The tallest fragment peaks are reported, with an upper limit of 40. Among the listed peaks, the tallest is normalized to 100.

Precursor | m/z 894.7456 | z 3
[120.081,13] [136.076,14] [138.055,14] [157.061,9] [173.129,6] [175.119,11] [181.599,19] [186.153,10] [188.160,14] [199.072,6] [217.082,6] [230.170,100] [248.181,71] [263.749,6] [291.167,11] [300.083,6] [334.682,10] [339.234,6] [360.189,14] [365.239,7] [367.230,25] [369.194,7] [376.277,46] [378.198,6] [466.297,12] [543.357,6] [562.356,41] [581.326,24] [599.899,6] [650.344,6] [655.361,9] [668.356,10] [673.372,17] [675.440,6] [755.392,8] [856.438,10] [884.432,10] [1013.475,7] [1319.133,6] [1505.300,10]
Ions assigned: tag ion at 230.17; b3^2 at 291.17; b4^2 at 334.68; a1 at 339.23; b1 at 367.23; b5-H2O^2 at 369.19; y1 at 376.28; b5^2 at 378.20; b2 at 466.30; y2 at 562.36; b3 at 581.33; b4-H2O at 650.34; b4 at 668.36; y3 at 675.44; b5 at 755.39; a6 at 856.44; b6 at 884.43; b7 at 1013.48
Peptide: [TMT6plex]-HVDSSEESLDSDDDC[Carbamidomethyl]SLWK[TMT6plex]
Est. probability: 0.99
PTMs: a TMT 6/10/11-plex tag on the N-terminus, carbamidomethylation on C15 and a TMT 6/10/11-plex tag on K19
Theoretical neutral mass: 2681.2169 Da
Share of listed intensity explained: 55%
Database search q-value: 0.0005
Protein's organism: Rattus norvegicus

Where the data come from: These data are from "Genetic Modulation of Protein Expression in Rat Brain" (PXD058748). Sample origin: Rattus norvegicus. Recorded for this sample: material: whole brain. Digestion protease: trypsin. Fragmentation was carried out by HCD, with Orbitrap Fusion as the instrument.